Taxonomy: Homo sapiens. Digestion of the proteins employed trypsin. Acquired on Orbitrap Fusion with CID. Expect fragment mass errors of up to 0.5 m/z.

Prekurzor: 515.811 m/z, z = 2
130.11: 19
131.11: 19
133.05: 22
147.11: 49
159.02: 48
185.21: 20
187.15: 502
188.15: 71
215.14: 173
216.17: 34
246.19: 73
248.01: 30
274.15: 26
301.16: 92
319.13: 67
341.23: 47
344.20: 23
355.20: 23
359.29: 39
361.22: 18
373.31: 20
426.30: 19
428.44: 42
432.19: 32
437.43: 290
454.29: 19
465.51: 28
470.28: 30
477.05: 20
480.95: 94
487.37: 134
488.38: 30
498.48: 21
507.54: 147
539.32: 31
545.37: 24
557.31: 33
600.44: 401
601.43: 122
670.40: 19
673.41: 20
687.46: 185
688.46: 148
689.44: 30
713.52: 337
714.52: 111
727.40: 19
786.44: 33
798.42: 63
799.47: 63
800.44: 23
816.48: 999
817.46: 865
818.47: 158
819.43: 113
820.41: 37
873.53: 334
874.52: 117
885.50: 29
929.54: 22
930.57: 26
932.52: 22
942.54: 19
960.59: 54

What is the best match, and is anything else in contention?
TIESINLLK (almost certain)

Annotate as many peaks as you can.
130.11  y1-NH3+
147.11  y1+
187.15  a2+
215.14  b2+
301.16  y5++
344.20  b3+
355.20  y3-H2O+
373.31  y3+
470.28  y4-NH3+
487.37  y4+
488.38  y4+ isotope
600.44  y5+
601.43  y5+ isotope
670.40  y6-NH3+
687.46  y6+
798.42  y7-H2O+
799.47  y7-NH3+
800.44  y7-NH3+ isotope
816.48  y7+
929.54  y8+

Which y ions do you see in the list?
y1, y3, y4, y5, y6, y7 and y8.

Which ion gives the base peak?
That's y7+ at m/z 816.48, in other words the last 7 residues (ESINLLK), charge 1+.

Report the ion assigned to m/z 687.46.
m/z 687.46 is identified as y6+, representing the last 6 residues (SINLLK), charge 1+.